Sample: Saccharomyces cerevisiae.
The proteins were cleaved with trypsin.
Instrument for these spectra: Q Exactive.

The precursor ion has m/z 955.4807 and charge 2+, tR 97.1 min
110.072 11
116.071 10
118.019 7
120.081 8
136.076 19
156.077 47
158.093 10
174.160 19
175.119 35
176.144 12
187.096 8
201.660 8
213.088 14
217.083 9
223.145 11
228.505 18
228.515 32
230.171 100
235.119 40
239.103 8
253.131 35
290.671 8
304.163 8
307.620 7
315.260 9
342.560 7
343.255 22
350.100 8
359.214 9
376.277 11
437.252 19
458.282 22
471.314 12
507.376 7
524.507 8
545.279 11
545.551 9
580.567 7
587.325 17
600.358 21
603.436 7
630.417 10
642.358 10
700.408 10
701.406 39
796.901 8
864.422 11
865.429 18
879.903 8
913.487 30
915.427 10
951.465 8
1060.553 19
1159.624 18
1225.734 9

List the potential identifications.
1) [TMT6plex]-LQETPDFVPDGQTPH | very high

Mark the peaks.
110.072 imm H, 120.081 imm F, 156.077 y1, 230.171 intact tag, 235.119 y2-H2O, 253.131 y2, 315.260 a1, 343.255 b1, 471.314 b2, 600.358 b3, 701.406 b4, 913.487 b6, 1060.553 b7, 1159.624 b8

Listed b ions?
b1, b2, b3, b4, b6, b7 and b8.